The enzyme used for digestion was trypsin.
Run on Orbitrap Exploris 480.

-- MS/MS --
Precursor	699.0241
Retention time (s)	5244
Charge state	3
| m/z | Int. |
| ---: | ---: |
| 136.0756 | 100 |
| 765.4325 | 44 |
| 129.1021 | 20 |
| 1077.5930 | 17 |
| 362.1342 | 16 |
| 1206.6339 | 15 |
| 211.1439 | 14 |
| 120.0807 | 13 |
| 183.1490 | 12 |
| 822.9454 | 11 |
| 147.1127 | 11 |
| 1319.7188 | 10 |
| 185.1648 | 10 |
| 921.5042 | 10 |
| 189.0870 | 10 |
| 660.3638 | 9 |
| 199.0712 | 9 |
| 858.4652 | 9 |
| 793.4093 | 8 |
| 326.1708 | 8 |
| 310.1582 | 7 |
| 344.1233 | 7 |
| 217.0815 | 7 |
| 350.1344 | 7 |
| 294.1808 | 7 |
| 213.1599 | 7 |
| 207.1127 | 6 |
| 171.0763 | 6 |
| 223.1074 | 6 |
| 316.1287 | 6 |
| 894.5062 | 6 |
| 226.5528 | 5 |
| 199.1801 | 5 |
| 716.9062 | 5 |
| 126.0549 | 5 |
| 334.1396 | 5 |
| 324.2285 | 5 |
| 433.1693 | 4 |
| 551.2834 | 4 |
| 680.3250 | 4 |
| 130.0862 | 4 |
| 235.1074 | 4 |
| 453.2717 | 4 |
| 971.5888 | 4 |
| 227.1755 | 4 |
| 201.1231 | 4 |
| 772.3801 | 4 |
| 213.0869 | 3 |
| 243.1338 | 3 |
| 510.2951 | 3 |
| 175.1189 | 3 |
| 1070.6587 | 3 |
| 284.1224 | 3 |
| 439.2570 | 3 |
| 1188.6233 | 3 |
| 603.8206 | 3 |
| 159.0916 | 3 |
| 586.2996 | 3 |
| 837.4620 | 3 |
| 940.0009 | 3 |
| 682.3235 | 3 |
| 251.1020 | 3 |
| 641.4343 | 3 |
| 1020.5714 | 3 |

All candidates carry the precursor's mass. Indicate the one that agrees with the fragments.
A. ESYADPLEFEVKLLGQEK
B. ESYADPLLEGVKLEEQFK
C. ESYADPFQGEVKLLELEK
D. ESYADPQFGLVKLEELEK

Result: B, ESYADPLLEGVKLEEQFK.

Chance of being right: 99%
Fragment matches:
F immonium 120.0807
y_1-H2O 129.1021
y_1-NH3 130.0862
Y immonium 136.0756
y_1 147.1127
int. PL-CO 183.1490
a_2 189.0870
b_2-H2O 199.0712
int. LL-CO 199.1801
int. YA-CO 207.1127
int. PL 211.1439
int. DP 213.0869
b_2 217.0815
int. SY-CO 223.1074
int. LL 227.1755
int. YA 235.1074
int. LE 243.1338
int. SY 251.1020
int. ADP 284.1224
y_2 294.1808
int. PLL 324.2285
int. DPL 326.1708
int. YAD 350.1344
b_3-H2O 362.1342
b_4-H2O 433.1693
int. DPLL 439.2570
int. PLLE 453.2717
int. PLLEG 510.2951
y_4 551.2834
y_10 2+ 603.8206
y_11 2+ 660.3638
y_5 680.3250
y_12 2+ 716.9062
y_13 2+ 765.4325
y_6 793.4093
y_14 2+ 822.9454
y_15 2+ 858.4652
y_7 921.5042
y_16 2+ 940.0009
y_8 1020.5714
y_9 1077.5930
y_10-H2O 1188.6233
y_10 1206.6339
y_11 1319.7188